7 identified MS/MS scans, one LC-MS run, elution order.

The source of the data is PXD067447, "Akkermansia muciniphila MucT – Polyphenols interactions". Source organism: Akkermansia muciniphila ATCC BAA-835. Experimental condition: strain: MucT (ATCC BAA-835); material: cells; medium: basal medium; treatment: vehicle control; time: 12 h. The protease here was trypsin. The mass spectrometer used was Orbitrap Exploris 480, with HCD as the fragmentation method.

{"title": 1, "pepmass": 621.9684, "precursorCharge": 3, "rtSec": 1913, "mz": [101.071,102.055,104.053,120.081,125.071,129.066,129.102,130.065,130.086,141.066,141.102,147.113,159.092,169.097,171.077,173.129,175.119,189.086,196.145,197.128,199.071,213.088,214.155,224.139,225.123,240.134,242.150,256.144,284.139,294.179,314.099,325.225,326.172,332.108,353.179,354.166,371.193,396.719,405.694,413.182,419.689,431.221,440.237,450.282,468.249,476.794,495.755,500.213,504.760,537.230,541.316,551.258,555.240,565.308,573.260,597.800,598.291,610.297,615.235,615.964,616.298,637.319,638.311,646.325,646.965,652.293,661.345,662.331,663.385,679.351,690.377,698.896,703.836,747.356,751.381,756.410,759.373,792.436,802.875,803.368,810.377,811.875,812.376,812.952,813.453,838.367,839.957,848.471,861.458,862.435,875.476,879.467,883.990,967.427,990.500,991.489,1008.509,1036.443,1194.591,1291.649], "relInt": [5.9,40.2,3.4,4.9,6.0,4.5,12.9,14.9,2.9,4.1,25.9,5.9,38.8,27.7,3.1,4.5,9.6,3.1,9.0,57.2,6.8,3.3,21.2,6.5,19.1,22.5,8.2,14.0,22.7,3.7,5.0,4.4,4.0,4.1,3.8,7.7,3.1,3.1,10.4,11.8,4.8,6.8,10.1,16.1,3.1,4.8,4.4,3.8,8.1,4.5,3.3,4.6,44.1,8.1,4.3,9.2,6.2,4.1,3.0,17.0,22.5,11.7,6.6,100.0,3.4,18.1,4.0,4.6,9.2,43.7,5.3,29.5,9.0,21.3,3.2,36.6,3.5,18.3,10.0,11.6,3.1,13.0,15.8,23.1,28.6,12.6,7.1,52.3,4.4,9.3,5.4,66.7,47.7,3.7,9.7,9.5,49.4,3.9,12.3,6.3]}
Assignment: QLESDPWESINDRFK (prob. 99%)
Mods: none
Ions assigned: 101.071 [a(1)] | 102.055 [immonium E] | 120.081 [immonium F] | 129.102 [y(1)-H2O] | 130.086 [y(1)-NH3] | 147.113 [y(1)] | 159.092 [immonium W] | 213.088 [internal-DP] | 214.155 [a(2)] | 224.139 [b(2)-H2O] | 225.123 [b(2)-NH3] | 242.150 [b(2)] | 256.144 [internal-PW-CO] | 284.139 [internal-PW] | 294.179 [y(2)] | 314.099 [internal-ESD-H2O] | 332.108 [internal-ESD] | 353.179 [b(3)-H2O] | 354.166 [b(3)-NH3] | 371.193 [b(3)] | 396.719 [y(6)^2] | 413.182 [internal-PWE] | 440.237 [y(7)^2] | 450.282 [y(3)] | 495.755 [y(8)-H2O^2] | 500.213 [internal-PWES] | 504.760 [y(8)^2] | 555.240 [b(5)-H2O] | 565.308 [y(4)] | 597.800 [y(9)^2] | 615.964 [prec-H2O^3] | 616.298 [prec-H2O^3+i] | 637.319 [y(10)-H2O^2] | 646.325 [y(10)^2] | 652.293 [b(6)-H2O] | 661.345 [y(5)-H2O] | 662.331 [y(5)-NH3] | 679.351 [y(5)] | 703.836 [y(11)^2] | 747.356 [y(12)^2] | 792.436 [y(6)] | 802.875 [y(13)-H2O^2] | 803.368 [y(13)-NH3^2] | 811.875 [y(13)^2] | 812.376 [y(13)^2+i] | 838.367 [b(7)-H2O] | 861.458 [y(7)-H2O] | 862.435 [y(7)-NH3] | 879.467 [y(7)] | 990.500 [y(8)-H2O] | 991.489 [y(8)-NH3] | 1008.509 [y(8)] | 1194.591 [y(9)] | 1291.649 [y(10)]

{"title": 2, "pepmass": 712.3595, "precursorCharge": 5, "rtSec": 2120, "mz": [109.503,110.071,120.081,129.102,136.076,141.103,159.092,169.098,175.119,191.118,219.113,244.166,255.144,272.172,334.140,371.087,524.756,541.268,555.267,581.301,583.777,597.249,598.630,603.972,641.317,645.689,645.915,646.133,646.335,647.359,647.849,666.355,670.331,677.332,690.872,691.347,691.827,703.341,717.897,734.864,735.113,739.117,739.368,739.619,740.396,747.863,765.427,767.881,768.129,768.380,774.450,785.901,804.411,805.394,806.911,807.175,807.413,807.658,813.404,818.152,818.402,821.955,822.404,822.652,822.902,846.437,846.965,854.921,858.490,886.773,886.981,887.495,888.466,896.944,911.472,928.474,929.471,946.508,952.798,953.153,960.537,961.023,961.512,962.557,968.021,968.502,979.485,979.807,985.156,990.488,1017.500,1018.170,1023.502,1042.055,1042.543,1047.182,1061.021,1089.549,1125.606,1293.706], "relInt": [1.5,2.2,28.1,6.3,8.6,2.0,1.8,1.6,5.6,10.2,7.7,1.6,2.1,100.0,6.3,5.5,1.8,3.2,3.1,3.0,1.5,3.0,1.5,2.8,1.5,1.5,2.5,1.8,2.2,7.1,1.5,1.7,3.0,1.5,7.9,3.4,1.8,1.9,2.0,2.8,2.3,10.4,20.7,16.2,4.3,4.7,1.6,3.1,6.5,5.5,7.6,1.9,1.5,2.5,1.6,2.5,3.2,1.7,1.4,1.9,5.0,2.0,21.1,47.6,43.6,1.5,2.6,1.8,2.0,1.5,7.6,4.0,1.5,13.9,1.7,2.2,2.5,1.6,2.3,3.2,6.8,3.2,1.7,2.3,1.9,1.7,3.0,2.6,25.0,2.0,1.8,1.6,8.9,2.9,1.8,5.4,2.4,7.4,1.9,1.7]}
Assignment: FADPAQRWHGSQLPAGLDRDAFFRFANVDPR (prob. 90%)
Mods: none
Ions assigned: 110.071 [immonium H] | 120.081 [immonium F] | 159.092 [immonium W] | 175.119 [y(1)] | 191.118 [a(2)] | 219.113 [b(2)] | 255.144 [y(2)-NH3] | 272.172 [y(2)] | 334.140 [b(3)] | 555.267 [b(9)^2] | 583.777 [b(10)^2] | 747.863 [b(13)^2] | 768.380 [b(7)-H2O] | 822.902 [b(15)-H2O^2] | 854.921 [y(14)-NH3^2]

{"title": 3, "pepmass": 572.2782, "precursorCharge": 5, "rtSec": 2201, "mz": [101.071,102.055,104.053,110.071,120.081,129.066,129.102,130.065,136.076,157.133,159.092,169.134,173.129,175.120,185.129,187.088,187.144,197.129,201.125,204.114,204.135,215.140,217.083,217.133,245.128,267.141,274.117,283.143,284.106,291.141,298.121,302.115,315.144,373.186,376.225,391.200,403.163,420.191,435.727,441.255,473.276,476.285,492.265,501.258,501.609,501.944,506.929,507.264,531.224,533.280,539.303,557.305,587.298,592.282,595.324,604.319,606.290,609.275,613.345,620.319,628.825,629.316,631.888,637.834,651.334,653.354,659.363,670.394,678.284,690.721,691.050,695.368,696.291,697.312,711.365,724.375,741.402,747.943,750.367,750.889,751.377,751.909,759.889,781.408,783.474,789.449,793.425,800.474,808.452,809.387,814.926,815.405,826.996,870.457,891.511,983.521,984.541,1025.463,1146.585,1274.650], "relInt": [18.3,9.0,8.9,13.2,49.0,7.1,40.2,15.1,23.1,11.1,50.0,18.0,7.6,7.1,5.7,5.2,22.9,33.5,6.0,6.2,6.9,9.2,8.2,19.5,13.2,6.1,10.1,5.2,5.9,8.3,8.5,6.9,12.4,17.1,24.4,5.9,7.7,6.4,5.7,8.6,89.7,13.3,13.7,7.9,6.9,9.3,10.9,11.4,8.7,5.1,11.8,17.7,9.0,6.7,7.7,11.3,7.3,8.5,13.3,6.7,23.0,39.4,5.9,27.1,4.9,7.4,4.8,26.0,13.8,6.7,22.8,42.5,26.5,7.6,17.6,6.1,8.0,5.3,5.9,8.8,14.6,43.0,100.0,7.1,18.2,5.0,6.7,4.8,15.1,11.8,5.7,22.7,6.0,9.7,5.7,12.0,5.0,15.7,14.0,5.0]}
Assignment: FKDSMSITDWQPFQYLEQHGSKGK (prob. 99%)
Mods: none
Ions assigned: 101.071 [immonium Q] | 102.055 [immonium E] | 104.053 [immonium M] | 110.071 [immonium H] | 120.081 [immonium F] | 129.102 [y(1)-H2O] | 136.076 [immonium Y] | 159.092 [immonium W] | 173.129 [internal-SI-CO] | 187.144 [internal-IT-CO] | 197.129 [internal-IT-H2O] | 201.125 [internal-SI] | 204.135 [y(2)] | 215.140 [internal-IT] | 217.083 [internal-TD] | 217.133 [internal-PF-CO] | 245.128 [internal-PF] | 274.117 [internal-DW-CO] | 302.115 [internal-DW] | 315.144 [internal-WQ] | 373.186 [b(3)-H2O] | 391.200 [b(3)] | 403.163 [internal-TDW] | 435.727 [y(8)^2] | 476.285 [y(5)] | 492.265 [y(9)^2] | 506.929 [y(13)^3] | 507.264 [y(13)^3+i] | 531.224 [internal-TDWQ] | 595.324 [y(6)-H2O] | 609.275 [b(5)] | 613.345 [y(6)] | 628.825 [y(11)-H2O^2] | 629.316 [y(11)-NH3^2] | 637.834 [y(11)^2] | 678.284 [b(6)-H2O] | 711.365 [y(12)^2] | 724.375 [y(7)-NH3] | 741.402 [y(7)] | 750.367 [y(19)^3] | 750.889 [y(13)-H2O^2] | 751.377 [y(13)-NH3^2] | 759.889 [y(13)^2] | 809.387 [b(7)] | 814.926 [y(14)-H2O^2] | 815.405 [y(14)-NH3^2] | 870.457 [y(8)] | 983.521 [y(9)] | 1025.463 [b(9)] | 1146.585 [y(10)] | 1274.650 [y(11)]

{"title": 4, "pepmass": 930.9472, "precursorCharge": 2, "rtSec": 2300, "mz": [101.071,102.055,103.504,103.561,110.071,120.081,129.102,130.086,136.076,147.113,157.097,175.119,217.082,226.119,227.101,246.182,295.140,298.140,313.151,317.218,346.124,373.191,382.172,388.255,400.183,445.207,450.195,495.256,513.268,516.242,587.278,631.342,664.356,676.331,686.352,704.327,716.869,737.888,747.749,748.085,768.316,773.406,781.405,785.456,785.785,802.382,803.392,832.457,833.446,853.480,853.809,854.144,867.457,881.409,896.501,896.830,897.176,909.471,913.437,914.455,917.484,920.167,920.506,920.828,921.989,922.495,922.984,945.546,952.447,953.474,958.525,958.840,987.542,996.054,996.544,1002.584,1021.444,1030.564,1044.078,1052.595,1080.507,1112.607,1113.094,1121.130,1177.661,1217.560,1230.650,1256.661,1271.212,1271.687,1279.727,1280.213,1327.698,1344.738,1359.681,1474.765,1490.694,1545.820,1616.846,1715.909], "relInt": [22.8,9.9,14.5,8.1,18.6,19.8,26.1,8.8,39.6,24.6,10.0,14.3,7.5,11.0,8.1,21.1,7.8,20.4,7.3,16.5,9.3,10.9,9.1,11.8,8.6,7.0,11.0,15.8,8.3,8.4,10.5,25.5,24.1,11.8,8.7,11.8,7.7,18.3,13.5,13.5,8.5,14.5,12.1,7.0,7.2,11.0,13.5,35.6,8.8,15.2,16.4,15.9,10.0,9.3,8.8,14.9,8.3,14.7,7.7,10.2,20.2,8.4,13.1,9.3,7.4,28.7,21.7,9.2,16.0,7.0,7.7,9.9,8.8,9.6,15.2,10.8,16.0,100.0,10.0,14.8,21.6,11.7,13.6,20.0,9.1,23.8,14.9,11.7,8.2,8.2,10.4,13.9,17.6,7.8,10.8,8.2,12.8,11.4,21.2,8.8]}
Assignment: KEISWHQALAMMMER (prob. 90%)
Mods: none
Ions assigned: 101.071 [immonium Q] | 102.055 [immonium E] | 110.071 [immonium H] | 175.119 [y(1)] | 768.316 [y(6)] | 781.405 [b(6)] | 802.382 [y(13)^2] | 881.409 [y(7)] | 909.471 [b(7)] | 952.447 [y(8)] | 1080.507 [y(9)] | 1217.560 [y(10)] | 1490.694 [y(12)]

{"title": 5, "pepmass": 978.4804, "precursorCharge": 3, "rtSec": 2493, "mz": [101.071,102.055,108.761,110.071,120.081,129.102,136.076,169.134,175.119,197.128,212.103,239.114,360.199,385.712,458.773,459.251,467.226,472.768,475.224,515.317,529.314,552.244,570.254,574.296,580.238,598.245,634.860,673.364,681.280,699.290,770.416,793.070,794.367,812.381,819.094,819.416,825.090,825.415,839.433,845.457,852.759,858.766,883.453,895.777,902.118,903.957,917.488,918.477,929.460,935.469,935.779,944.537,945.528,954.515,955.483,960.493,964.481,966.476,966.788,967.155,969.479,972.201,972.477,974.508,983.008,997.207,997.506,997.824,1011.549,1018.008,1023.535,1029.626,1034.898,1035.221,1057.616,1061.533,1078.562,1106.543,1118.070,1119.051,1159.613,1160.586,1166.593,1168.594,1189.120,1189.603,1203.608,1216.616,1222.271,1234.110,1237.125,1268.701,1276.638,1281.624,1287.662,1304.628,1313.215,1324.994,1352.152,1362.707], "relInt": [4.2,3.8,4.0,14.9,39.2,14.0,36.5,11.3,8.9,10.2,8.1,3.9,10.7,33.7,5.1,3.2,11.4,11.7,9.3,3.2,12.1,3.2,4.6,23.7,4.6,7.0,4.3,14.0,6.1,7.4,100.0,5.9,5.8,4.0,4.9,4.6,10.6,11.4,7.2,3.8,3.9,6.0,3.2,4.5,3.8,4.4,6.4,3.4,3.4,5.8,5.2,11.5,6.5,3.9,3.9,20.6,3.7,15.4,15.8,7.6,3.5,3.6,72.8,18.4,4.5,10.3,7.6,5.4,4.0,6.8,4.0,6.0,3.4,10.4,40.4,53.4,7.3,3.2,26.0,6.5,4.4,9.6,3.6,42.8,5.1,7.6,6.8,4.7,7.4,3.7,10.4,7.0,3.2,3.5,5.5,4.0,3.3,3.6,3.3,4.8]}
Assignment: ETETHTISDLEQQLSLAVAREDYER (prob. 99%)
Mods: none
Ions assigned: 101.071 [immonium Q] | 102.055 [a(1)] | 110.071 [immonium H] | 136.076 [immonium Y] | 175.119 [y(1)] | 467.226 [y(3)] | 570.254 [a(5)] | 580.238 [b(5)-H2O] | 598.245 [b(5)] | 681.280 [b(6)-H2O] | 699.290 [b(6)] | 794.367 [b(7)-H2O] | 812.381 [b(7)] | 839.433 [y(14)^2] | 858.766 [y(22)^3] | 903.957 [y(15)^2] | 935.469 [y(24)^3] | 960.493 [y(16)^2] | 972.477 [prec-H2O^3] | 1018.008 [y(17)^2] | 1061.533 [y(18)^2] | 1118.070 [y(19)^2] | 1168.594 [y(20)^2] | 1203.608 [y(10)-H2O] | 1234.110 [b(22)^2] | 1237.125 [y(21)^2] | 1287.662 [y(22)^2] | 1352.152 [y(23)^2]

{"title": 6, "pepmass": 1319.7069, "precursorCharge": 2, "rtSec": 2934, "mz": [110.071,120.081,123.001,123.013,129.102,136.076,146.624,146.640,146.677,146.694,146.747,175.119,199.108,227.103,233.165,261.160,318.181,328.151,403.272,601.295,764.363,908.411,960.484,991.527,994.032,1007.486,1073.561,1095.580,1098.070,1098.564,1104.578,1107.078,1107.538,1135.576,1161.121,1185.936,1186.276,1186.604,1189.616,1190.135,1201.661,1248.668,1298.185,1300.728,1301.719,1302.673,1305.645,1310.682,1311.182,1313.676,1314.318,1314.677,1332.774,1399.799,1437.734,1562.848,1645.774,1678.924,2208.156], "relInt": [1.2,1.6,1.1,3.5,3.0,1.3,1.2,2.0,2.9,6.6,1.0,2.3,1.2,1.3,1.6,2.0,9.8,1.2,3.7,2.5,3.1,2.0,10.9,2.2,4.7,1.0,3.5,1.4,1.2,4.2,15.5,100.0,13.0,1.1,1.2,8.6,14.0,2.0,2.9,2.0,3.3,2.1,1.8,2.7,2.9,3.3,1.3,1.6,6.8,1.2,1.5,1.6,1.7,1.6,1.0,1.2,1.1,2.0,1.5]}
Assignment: FLGLPETGGGFYVVKLPVYGSFYK (prob. 99%)
Mods: none
Ions assigned: 120.081 [immonium F] | 129.102 [y(1)-H2O] | 136.076 [immonium Y] | 233.165 [a(2)] | 261.160 [b(2)] | 318.181 [b(3)] | 328.151 [internal-PET] | 601.295 [y(5)] | 764.363 [y(6)] | 960.484 [y(8)] | 991.527 [y(18)^2] | 1073.561 [y(9)] | 1095.580 [y(20)-H2O^2] | 1104.578 [y(20)^2] | 1161.121 [y(21)^2] | 1189.616 [y(22)^2] | 1201.661 [y(10)] | 1300.728 [y(11)] | 1310.682 [prec-H2O^2] | 1311.182 [prec-NH3^2] | 1399.799 [y(12)] | 1437.734 [b(14)] | 1562.848 [y(13)] | 1678.924 [b(16)] | 2208.156 [y(20)]

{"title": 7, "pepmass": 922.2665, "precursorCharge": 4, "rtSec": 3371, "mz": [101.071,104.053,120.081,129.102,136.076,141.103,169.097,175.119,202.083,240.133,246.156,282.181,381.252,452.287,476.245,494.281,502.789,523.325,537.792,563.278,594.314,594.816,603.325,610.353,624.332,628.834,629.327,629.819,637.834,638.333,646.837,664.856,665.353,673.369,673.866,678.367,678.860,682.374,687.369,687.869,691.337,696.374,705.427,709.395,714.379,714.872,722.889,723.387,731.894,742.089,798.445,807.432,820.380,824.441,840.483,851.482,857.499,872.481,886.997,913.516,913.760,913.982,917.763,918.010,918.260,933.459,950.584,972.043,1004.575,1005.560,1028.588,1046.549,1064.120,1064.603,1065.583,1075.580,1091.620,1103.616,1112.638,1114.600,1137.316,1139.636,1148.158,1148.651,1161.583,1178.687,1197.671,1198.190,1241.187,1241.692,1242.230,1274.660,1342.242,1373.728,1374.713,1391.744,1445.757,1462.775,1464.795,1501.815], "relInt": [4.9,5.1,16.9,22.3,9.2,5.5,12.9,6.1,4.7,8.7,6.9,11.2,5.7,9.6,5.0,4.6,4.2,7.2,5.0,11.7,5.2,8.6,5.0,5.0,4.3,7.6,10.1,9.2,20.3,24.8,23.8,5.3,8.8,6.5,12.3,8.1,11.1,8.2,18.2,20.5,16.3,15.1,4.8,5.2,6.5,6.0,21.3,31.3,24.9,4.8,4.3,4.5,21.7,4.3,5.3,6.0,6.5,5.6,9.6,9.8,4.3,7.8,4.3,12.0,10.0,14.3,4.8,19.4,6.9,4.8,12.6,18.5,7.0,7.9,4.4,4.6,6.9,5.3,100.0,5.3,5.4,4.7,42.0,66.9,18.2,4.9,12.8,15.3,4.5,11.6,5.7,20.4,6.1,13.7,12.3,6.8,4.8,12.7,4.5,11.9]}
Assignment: QKARPYLFSNSVAPAIVAASIKVLDLLEQSTEAR (prob. 99%)
Mods: none
Ions assigned: 101.071 [a(1)] | 120.081 [b(2)-H2O^2] | 136.076 [immonium Y] | 141.103 [internal-AP-CO] | 169.097 [internal-AP] | 175.119 [y(1)] | 202.083 [internal-SN] | 240.133 [b(2)-NH3] | 246.156 [y(2)] | 282.181 [internal-PAI] | 381.252 [internal-PAIV] | 452.287 [internal-PAIVA] | 476.245 [y(4)] | 502.789 [b(8)^2] | 523.325 [internal-PAIVAA] | 537.792 [b(9)-NH3^2] | 563.278 [y(5)] | 594.314 [b(10)-H2O^2] | 594.816 [b(10)-NH3^2] | 603.325 [b(10)^2] | 628.834 [y(11)-H2O^2] | 637.834 [y(11)^2] | 638.333 [b(11)-NH3^2] | 646.837 [b(11)^2] | 678.367 [y(12)-H2O^2] | 678.860 [y(12)-NH3^2] | 687.369 [y(12)^2] | 687.869 [b(12)-NH3^2] | 691.337 [y(6)] | 696.374 [b(12)^2] | 722.889 [b(13)-H2O^2] | 723.387 [b(13)-NH3^2] | 731.894 [b(13)^2] | 742.089 [y(21)^3] | 807.432 [b(15)-NH3^2] | 820.380 [y(7)] | 851.482 [y(15)^2] | 857.499 [b(7)] | 872.481 [b(16)^2] | 886.997 [y(16)^2] | 917.763 [prec-H2O^4] | 918.010 [prec-NH3^4] | 918.260 [prec-NH3^4+i] | 933.459 [y(8)] | 972.043 [y(18)^2] | 1004.575 [b(8)] | 1028.588 [y(19)^2] | 1046.549 [y(9)] | 1103.616 [y(21)-H2O^2] | 1112.638 [y(21)^2] | 1139.636 [y(22)-NH3^2] | 1148.158 [y(22)^2] | 1148.651 [b(22)-NH3^2] | 1161.583 [y(10)] | 1198.190 [b(23)-NH3^2] | 1274.660 [y(11)] | 1373.728 [y(12)] | 1374.713 [b(12)-NH3] | 1391.744 [b(12)] | 1445.757 [b(13)-NH3] | 1462.775 [b(13)] | 1501.815 [y(13)]